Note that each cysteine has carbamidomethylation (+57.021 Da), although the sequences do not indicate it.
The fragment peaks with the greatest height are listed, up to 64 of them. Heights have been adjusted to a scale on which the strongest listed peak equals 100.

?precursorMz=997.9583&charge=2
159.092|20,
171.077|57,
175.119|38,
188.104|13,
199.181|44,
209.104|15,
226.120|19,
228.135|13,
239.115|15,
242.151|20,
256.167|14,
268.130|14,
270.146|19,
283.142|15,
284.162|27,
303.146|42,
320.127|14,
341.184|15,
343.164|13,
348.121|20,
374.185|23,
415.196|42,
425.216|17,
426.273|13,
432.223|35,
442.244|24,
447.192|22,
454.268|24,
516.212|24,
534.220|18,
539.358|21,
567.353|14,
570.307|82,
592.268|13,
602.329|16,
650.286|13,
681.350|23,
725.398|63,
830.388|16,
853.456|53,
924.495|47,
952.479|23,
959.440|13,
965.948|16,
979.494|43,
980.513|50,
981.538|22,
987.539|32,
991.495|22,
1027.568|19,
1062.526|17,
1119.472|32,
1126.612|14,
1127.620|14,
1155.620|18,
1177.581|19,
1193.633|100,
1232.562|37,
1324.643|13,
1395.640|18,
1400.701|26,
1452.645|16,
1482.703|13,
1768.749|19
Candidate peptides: {"IIDGGSGYLCEMEPVAHF": "99%"}
Modified residues: only the fixed ones
Monoisotopic mass: 1993.8914 Da
Precursor error: +5.3 ppm
From protein: Cartilage acidic protein 1 (CRTAC1, Q9NQ79)
Position in protein: 476-493
Protein's organism: Homo sapiens
Observed mass: 1993.902 Da
Termini: one end was not made by the enzyme
Residues the ladder does not order: D3-S6, M12-E13, P14-V15, H17-F18
Annotated peaks: 199.181: a2, 303.146: y2, 374.185: y3, 570.307: y5, 681.350: y6-H2O, 830.388: y7, 959.440: y8, 1119.472: y9, 1232.562: y10, 1395.640: y11, 1452.645: y12, 1768.749: y16

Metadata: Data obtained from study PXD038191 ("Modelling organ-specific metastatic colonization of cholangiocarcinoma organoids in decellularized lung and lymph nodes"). Organism(s): Homo sapiens. Sample details: material: decellularized lung tissue. Peptides were produced with trypsin as the protease. Fragmentation was carried out by HCD, with Orbitrap Fusion Lumos as the instrument.